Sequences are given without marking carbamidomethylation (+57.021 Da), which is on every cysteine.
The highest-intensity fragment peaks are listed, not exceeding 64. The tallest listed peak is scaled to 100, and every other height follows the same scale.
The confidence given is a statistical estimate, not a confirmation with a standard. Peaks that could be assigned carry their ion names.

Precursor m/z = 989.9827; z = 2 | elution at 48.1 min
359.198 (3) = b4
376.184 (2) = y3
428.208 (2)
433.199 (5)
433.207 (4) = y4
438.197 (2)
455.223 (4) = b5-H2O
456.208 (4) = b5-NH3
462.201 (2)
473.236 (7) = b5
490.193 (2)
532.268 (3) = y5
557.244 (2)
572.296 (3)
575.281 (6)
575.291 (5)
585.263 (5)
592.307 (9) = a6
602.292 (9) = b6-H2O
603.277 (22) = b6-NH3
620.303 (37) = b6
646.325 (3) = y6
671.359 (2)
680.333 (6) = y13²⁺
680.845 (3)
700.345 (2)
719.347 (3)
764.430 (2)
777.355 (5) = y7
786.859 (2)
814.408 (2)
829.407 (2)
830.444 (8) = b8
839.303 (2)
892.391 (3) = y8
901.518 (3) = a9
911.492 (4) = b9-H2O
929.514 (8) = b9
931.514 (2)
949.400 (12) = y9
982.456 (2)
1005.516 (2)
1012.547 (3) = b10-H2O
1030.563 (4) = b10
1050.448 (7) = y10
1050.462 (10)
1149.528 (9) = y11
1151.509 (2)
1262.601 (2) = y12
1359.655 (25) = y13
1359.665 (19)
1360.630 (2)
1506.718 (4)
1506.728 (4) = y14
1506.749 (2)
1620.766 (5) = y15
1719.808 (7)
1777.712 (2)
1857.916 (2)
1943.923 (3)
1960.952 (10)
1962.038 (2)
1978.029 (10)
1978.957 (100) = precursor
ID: SGLTNFPIVTGDMNVGDNK - 0.99
Modifications: none
Theoretical neutral mass: 1977.9466 Da
Precursor mass error: +2.1 ppm
Share of listed intensity explained: 70%
Backbone bonds with an ion: 13 of 18
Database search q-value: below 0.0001
Protein's organism: Chryseobacterium nematophagum
Stretches of unproven order: S1-T4, D17-K19

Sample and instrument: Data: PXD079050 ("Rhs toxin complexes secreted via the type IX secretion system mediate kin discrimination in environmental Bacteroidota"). organism=Chryseobacterium nematophagum. Recorded for this sample: material: culture supernatant (secreted proteins); time: overnight culture; extract: TCA precipitation. Proteins were proteolysed with trypsin. The instrument was timsTOF HT.